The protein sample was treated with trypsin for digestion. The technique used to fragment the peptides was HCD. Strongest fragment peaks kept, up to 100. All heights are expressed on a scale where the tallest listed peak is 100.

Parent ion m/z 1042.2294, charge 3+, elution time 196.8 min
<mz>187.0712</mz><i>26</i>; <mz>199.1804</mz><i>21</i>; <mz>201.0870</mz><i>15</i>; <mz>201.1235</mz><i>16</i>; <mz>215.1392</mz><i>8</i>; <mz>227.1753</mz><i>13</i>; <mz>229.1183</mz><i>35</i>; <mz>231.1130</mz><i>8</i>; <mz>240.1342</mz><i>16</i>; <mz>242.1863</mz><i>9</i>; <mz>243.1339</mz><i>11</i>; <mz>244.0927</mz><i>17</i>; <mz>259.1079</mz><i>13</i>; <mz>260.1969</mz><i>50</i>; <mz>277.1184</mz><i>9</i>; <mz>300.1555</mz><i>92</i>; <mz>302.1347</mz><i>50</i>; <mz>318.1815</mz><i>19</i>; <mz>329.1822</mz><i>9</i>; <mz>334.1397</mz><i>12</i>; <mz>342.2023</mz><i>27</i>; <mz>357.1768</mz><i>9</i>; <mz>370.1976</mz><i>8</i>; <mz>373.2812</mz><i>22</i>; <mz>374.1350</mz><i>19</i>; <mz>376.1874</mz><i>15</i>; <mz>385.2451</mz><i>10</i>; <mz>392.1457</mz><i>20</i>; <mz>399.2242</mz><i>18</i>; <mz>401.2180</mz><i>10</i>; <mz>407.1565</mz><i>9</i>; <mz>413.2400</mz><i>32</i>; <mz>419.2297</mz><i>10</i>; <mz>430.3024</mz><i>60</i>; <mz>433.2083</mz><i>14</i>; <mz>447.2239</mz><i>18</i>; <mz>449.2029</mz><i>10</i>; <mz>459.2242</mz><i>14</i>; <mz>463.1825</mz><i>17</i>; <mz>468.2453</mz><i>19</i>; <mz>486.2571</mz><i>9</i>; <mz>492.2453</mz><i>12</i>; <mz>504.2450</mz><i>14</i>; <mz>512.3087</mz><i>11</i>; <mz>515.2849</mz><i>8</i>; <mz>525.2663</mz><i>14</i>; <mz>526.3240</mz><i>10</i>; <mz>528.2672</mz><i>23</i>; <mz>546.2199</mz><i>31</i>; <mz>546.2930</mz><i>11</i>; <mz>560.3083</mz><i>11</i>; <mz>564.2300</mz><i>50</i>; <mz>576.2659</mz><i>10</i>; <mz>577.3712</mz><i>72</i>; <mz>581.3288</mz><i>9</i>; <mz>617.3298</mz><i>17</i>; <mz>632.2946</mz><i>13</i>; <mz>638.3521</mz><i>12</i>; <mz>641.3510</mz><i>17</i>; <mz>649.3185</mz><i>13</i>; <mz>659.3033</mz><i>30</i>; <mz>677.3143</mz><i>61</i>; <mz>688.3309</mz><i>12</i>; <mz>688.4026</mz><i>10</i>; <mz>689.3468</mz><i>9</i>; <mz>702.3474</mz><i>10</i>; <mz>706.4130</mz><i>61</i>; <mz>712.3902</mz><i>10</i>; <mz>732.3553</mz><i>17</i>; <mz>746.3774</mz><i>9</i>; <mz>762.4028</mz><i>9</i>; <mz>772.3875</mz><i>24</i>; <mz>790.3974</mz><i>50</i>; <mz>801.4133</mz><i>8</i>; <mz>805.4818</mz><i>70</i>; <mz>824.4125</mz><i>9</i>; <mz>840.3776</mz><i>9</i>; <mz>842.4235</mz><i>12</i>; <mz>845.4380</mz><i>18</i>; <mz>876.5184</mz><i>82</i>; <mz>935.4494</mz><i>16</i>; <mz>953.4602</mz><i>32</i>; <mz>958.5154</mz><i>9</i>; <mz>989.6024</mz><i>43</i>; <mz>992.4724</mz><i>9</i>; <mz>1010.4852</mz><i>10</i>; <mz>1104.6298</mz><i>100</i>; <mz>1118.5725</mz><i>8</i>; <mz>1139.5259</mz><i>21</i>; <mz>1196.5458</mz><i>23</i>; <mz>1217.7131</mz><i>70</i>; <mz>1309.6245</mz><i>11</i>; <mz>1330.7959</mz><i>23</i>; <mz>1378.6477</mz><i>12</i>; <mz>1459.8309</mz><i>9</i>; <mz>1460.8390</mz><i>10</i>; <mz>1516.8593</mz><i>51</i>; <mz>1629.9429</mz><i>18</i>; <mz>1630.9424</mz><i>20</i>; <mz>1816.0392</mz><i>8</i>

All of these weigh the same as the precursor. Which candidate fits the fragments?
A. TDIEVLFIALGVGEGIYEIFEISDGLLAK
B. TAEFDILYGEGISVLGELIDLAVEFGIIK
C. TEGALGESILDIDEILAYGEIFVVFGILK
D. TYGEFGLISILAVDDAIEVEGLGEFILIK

B, which is TAEFDILYGEGISVLGELIDLAVEFGIIK.

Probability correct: 0.99
Peak assignments:
m/z 260.1969: y2
m/z 373.2812: y3
m/z 430.3024: y4
m/z 577.3712: y5
m/z 706.4130: y6
m/z 805.4818: y7
m/z 876.5184: y8
m/z 989.6024: y9
m/z 1104.6298: y10
m/z 1217.7131: y11
m/z 1330.7959: y12
m/z 1459.8309: y13
m/z 1516.8593: y14
m/z 1629.9429: y15
m/z 1816.0392: y17
m/z 302.1347: b3
m/z 449.2029: b4
m/z 564.2300: b5
m/z 677.3143: b6
m/z 790.3974: b7
m/z 953.4602: b8
m/z 1010.4852: b9
m/z 1139.5259: b10
m/z 1196.5458: b11
m/z 1309.6245: b12
m/z 242.1863: y2-H2O
m/z 688.4026: y6-H2O
m/z 546.2199: b5-H2O
m/z 659.3033: b6-H2O
m/z 772.3875: b7-H2O
m/z 935.4494: b8-H2O
m/z 992.4724: b9-H2O
m/z 1378.6477: b13-H2O
m/z 649.3185: a6
m/z 762.4028: a7
m/z 187.0712: int. GE
m/z 199.1804: int. IL-CO
m/z 201.0870: int. AE
m/z 201.1235: int. IS
m/z 215.1392: int. EL-CO
m/z 227.1753: int. IL
m/z 229.1183: int. DI
m/z 243.1339: int. EL
m/z 244.0927: int. GEG
m/z 259.1079: int. EF-H2O
m/z 277.1184: int. EF
m/z 300.1555: int. EGI
m/z 318.1815: int. FGI
m/z 334.1397: int. EFG
m/z 342.2023: int. DIL
m/z 357.1768: int. GEGI
m/z 374.1350: int. EFD-H2O
m/z 376.1874: int. FDI
m/z 392.1457: int. EFD
m/z 399.2242: int. VLGE
m/z 407.1565: int. YGEG
m/z 413.2400: int. LGEL
m/z 433.2083: int. VEFG
m/z 447.2239: int. AVEF
m/z 463.1825: int. AEFD
m/z 1460.8390: y13 isotope
m/z 1630.9424: y15 isotope